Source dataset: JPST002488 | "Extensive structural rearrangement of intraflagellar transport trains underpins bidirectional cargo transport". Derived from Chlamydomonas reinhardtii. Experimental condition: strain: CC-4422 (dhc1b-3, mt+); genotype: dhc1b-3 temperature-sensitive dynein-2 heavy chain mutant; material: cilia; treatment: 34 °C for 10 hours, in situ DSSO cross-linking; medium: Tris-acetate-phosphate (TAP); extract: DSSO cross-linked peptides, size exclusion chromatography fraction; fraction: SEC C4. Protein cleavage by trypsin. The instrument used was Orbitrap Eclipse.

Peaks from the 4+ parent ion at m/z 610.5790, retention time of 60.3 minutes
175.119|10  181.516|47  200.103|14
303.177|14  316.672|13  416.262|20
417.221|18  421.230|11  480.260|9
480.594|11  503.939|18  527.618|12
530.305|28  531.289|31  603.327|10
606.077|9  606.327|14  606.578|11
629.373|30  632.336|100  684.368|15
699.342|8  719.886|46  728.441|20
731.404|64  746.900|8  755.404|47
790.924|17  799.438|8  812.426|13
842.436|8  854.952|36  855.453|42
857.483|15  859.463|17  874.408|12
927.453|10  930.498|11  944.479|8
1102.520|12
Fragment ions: [(175.119, "y(1)"), (303.177, "y(2)"), (416.262, "y(3)"), (531.289, "y(4)"), (632.336, "y(5)"), (316.672, "y(5)++"), (731.404, "y(6)"), (859.463, "y(7)"), (930.498, "y(8)"), (699.342, "b(6)"), (812.426, "b(7)"), (927.453, "b(8)"), (684.368, "b(12)++"), (719.886, "b(13)++"), (480.260, "b(13)+++"), (755.404, "b(14)++"), (503.939, "b(14)+++"), (790.924, "b(15)++"), (527.618, "b(15)+++"), (854.952, "b(16)++"), (603.327, "b(17)+++"), (842.436, "y(7)-NH3"), (421.230, "y(7)-H2O++"), (606.077, "precursor-H2O++++"), (606.327, "precursor-NH3++++"), (200.103, "internal-AQ"), (480.594, "b(13)+++ 13C"), (606.578, "precursor-NH3++++ 13C"), (855.453, "b(16)++ 13C")]
Best match: ERLENGIDKIAQAAAQVTDLQR
Estimated confidence: confident
Molecular formula: C102H175N33O36 | Monoisotopic mass: 2438.2877 Da | Error: -0.4 ppm | Bonds covered: 13 of 21 | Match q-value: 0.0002 | Residues the ladder does not order: E1-G6, K9-Q12